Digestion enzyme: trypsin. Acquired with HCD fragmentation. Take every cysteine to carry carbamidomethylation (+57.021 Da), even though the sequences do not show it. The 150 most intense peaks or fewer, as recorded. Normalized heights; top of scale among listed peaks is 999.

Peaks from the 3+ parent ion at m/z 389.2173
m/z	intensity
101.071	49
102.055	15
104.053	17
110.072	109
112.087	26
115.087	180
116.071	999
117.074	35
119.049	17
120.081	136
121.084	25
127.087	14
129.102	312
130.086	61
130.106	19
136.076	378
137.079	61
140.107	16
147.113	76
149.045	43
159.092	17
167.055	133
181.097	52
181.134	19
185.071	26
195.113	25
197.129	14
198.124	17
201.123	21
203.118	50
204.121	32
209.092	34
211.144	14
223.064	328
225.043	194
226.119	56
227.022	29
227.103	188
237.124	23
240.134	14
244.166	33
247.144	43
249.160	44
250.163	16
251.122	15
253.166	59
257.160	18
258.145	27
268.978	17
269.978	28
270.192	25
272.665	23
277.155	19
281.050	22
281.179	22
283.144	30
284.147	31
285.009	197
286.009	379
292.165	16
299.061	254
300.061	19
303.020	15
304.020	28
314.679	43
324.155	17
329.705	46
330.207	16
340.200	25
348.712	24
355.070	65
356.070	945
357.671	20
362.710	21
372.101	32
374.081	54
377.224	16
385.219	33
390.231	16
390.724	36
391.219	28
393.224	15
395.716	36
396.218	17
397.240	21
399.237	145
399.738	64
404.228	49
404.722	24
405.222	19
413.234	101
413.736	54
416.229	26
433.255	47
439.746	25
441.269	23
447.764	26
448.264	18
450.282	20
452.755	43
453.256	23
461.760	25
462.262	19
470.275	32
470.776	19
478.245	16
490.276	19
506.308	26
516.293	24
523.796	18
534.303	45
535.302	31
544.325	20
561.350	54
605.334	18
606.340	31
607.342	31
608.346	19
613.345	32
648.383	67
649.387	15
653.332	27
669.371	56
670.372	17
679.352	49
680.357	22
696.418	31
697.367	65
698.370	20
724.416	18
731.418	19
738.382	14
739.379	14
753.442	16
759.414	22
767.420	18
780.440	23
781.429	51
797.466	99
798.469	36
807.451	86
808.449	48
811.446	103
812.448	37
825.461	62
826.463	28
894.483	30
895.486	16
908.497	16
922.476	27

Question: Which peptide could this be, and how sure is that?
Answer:
- KYLRYTPQP	0.99

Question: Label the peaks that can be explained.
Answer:
  116.071 y1
  136.076 immonium Y
  227.103 y2-NH3
  413.234 b6(2+)
  797.466 a6
  807.451 b6-H2O
  825.461 b6
  137.079 immonium Y isotope
  226.119 y2-H2O
  561.350 b4
  413.736 b6(2+) isotope
  101.071 immonium Q
  404.228 b6-H2O(2+)
  808.449 b6-H2O isotope
  433.255 YLR internal
  534.303 LRYT internal
  452.755 b7-H2O(2+)
  798.469 a6 isotope
  117.074 y1 isotope
  535.302 LRYT internal isotope
  696.418 a5
  826.463 b6 isotope
  112.087 immonium R-NH3
  461.760 b7(2+)
  404.722 b6-NH3(2+)
  272.665 b4-NH3(2+)
  453.256 b7-H2O(2+) isotope
  281.179 b4(2+)
  362.710 b5(2+)
  544.325 b4-NH3
  462.262 b7(2+) isotope
  405.222 b6-NH3(2+) isotope
  724.416 b5
  324.155 y3-NH3
  292.165 b2

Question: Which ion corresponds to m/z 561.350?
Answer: m/z 561.350: b4, the first 4 residues (KYLR), charge 1+.

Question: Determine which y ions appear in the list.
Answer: y1.

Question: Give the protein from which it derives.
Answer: Peroxiredoxin-6 (Prdx6, O08709), residues 216 to 224.

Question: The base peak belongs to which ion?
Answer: m/z 116.071: y1, the last residue (P), charge 1+.